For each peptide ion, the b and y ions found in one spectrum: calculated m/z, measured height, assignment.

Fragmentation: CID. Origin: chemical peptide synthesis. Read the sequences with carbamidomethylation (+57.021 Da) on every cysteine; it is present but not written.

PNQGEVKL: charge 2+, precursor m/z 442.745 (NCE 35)
132.1019 (6%) <y1>;
212.1030 (43%) <b2>;
244.6576 (3%) <y4++>;
260.1969 (37%) <y2>;
337.1976 (3%) <y6++>;
340.1616 (40%) <b3>;
359.2653 (91%) <y3>;
377.1981 (100%) <b7++>;
394.2191 (11%) <y7++>;
397.1830 (20%) <b4>;
488.3079 (3%) <y4>;
526.2256 (74%) <b5>;
545.3293 (43%) <y5>;
625.2940 (91%) <b6>;
673.3879 (46%) <y6>;
753.3890 (34%) <b7>;
787.4308 (34%) <y7>

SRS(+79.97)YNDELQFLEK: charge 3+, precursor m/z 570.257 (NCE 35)
195.1234 (8%) <y3++>;
206.0730 (2%) <b3++>;
244.1404 (7%) <b2>;
268.6576 (3%) <y4++>;
276.1554 (18%) <y2>;
287.6047 (5%) <b4++>;
332.6869 (13%) <y5++>;
344.6262 (15%) <b5++>;
389.2395 (44%) <y3>;
402.1396 (20%) <b6++>;
411.1388 (8%) <b3>;
453.7502 (16%) <y7++>;
466.6609 (41%) <b7++>;
511.2637 (26%) <y8++>;
523.2029 (57%) <b8++>;
536.3079 (72%) <y4>;
587.2322 (18%) <b9++>;
649.8168 (3%) <y10++>;
660.7665 (18%) <b10++>;
664.3665 (100%) <y5>;
688.2451 (18%) <b5>;
717.3085 (31%) <b11++>;
733.3160 (13%) <y11++>;
777.4505 (67%) <y6>;
781.8298 (31%) <b12++>;
803.2720 (10%) <b6>;
811.3665 (7%) <y12++>;
906.4931 (10%) <y7>;
932.3146 (21%) <b7>;
1021.5201 (5%) <y8>;
1045.3987 (3%) <b8>

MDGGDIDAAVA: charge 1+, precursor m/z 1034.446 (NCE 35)
476.1446 (1%) <b5>;
589.2286 (3%) <b6>;
704.2556 (7%) <b7>;
731.3570 (3%) <y8>;
775.2927 (9%) <b8>;
846.3298 (45%) <b9>;
945.3982 (100%) <b10>

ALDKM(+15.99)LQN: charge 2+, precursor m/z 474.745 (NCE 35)
185.1284 (24%) <b2>;
261.1194 (13%) <y2>;
300.1554 (9%) <b3>;
374.2034 (4%) <y3>;
382.6840 (5%) <y6++>;
408.7178 (32%) <b7++>;
428.2504 (4%) <b4>;
439.2260 (13%) <y7++>;
521.2388 (3%) <y4>;
575.2858 (3%) <b5>;
649.3338 (11%) <y5>;
688.3698 (29%) <b6>;
764.3607 (82%) <y6>;
816.4284 (100%) <b7>

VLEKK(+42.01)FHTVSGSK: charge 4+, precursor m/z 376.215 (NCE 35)
147.1128 (1%) <y1>;
213.1598 (9%) <b2>;
214.1391 (1%) <b5+++>;
289.6609 (1%) <y6++>;
291.1663 (2%) <y3>;
342.2024 (2%) <b3>;
358.1903 (1%) <y7++>;
387.5523 (1%) <y10+++>;
430.5665 (71%) <y11+++>;
452.5821 (1%) <b12+++>;
462.7687 (38%) <b7++>;
468.2611 (100%) <y12+++>;
477.2667 (1%) <y5>;
513.2925 (3%) <b8++>;
516.7773 (1%) <y9++>;
562.8268 (1%) <b9++>;
580.8248 (1%) <y10++>

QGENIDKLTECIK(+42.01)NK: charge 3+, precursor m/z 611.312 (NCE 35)
261.1557 (10%) <y2>;
272.6763 (3%) <y4++>;
315.1299 (3%) <b3>;
352.6916 (11%) <y5++>;
417.2129 (5%) <y6++>;
431.2613 (40%) <y3>;
449.7351 (5%) <b8++>;
467.7368 (19%) <y7++>;
500.2589 (8%) <b9++>;
524.2788 (20%) <y8++>;
542.2569 (9%) <b5>;
544.3453 (26%) <y4>;
564.7802 (7%) <b10++>;
588.3263 (30%) <y9++>;
644.7955 (4%) <b11++>;
645.8397 (100%) <y10++>;
657.2839 (4%) <b6>;
701.3376 (5%) <b12++>;
702.3818 (19%) <y11++>;
704.3760 (55%) <y5>;
759.4033 (37%) <y12++>;
785.3788 (6%) <b7>;
786.3903 (14%) <b13++>;
823.9246 (23%) <y13++>;
833.4186 (41%) <y6>;
843.4118 (15%) <b14++>;
852.4352 (19%) <y14++>;
898.4629 (2%) <b8>;
934.4662 (25%) <y7>;
1047.5503 (4%) <y8>;
1401.6678 (5%) <b12>